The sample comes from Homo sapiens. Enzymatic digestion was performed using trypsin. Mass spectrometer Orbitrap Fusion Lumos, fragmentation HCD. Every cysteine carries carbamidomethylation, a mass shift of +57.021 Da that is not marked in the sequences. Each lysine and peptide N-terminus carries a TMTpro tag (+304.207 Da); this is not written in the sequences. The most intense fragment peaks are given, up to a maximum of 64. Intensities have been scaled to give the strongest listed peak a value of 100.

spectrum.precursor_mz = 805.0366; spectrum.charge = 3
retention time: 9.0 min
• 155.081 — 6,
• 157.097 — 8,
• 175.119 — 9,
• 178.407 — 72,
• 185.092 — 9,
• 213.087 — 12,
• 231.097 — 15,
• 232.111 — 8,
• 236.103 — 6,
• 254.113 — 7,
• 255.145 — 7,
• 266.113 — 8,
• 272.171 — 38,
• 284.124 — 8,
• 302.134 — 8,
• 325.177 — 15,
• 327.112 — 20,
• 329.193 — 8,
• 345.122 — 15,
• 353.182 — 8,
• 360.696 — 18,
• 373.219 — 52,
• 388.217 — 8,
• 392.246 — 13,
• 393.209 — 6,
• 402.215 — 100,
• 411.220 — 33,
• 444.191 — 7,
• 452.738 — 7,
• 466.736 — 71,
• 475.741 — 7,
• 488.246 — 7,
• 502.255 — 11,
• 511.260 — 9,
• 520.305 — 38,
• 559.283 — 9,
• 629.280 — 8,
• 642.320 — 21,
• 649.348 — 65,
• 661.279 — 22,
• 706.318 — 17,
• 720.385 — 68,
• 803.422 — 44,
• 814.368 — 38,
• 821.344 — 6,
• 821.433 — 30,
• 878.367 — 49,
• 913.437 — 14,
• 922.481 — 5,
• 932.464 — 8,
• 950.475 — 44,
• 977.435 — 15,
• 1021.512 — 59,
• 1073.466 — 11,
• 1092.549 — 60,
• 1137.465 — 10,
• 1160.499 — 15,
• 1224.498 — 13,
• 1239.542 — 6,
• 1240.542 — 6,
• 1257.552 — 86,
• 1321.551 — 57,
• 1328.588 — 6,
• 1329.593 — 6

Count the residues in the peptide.
It has 20 residues.

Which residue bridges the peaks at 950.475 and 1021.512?
Subtraction gives 71.037, which matches the residue mass of alanine (A) (71.037).

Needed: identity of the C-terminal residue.
That is arginine (R).

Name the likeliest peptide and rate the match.
SQEATEAAPSCVGDM[Oxidation]ADTPR (near certain)

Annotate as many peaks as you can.
157.097 [internal-VG] | 175.119 [y1] | 185.092 [internal-PS] | 213.087 [internal-TE-H2O] | 231.097 [internal-TE] | 255.145 [y2-NH3] | 272.171 [y2] | 284.124 [internal-EAT-H2O] | 302.134 [internal-EAT] | 327.112 [internal-PSC-H2O] | 345.122 [internal-PSC] | 373.219 [y3] | 392.246 [b1] | 444.191 [internal-PSCV] | 488.246 [y4] | 520.305 [b2] | 559.283 [y5] | 629.280 [y12-CH4SO^2+] | 642.320 [y6-CH4SO] | 649.348 [b3] | 661.279 [y12^2+] | 706.318 [y6] | 720.385 [b4] | 803.422 [b5-H2O] | 814.368 [y8-CH4SO] | 821.344 [y7] | 821.433 [b5] | 878.367 [y8] | 913.437 [y9-CH4SO] | 922.481 [a6] | 932.464 [b6-H2O] | 950.475 [b6] | 977.435 [y9] | 1021.512 [b7] | 1073.466 [y10-CH4SO] | 1092.549 [b8] | 1137.465 [y10] | 1160.499 [y11-CH4SO] | 1224.498 [y11] | 1257.552 [y12-CH4SO] | 1321.551 [y12] | 1328.588 [y13-CH4SO] | 1329.593 [y13-CH4SO iso1]

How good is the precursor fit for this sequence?
Calculated m/z 805.0359 implies an error of +0.9 ppm.

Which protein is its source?
Septin-9 (SEPTIN9, Q9UHD8), residues 238 to 257.